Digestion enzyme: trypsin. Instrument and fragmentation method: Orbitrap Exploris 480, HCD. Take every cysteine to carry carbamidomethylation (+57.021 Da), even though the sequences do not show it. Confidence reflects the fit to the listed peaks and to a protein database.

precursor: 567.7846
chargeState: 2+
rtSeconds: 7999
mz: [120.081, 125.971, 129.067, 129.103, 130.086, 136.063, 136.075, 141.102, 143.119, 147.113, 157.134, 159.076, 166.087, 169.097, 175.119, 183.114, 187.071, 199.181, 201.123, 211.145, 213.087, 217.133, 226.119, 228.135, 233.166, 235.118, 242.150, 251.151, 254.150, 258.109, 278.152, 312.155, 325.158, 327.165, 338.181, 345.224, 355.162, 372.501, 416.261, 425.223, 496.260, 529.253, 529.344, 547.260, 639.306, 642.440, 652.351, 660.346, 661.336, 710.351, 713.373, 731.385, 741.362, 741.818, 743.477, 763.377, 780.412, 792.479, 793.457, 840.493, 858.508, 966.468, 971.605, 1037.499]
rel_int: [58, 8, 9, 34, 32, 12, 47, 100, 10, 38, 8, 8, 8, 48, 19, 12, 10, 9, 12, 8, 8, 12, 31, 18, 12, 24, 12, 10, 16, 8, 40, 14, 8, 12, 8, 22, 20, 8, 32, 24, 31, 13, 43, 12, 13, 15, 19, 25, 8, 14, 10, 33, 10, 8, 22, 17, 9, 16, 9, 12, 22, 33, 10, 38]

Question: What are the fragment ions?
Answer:
120.081 immonium F
129.067 internal AG
129.103 y1-H2O
130.086 y1-NH3
141.102 a2
147.113 y1
159.076 internal GE-CO
169.097 b2
187.071 internal GE
226.119 b3
228.135 internal GVA
258.109 internal EQ
278.152 y2
327.165 a4
355.162 b4
425.223 y3
496.260 y4
639.306 b7
652.351 y6
710.351 b8
763.377 y7-NH3
780.412 y7
966.468 y9
1037.499 y10

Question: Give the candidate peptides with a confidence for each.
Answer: {"PAGEQGVAFMK": 0.99}

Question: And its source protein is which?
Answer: ABC transporter substrate binding protein (Rmet_4775, Q1LDY9), residues 228 to 238.

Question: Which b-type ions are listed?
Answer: b2, b3, b4, b7 and b8.

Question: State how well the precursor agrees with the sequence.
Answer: The calculated m/z comes out at 567.7842, for an error of +0.6 ppm.

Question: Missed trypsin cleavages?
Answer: Zero.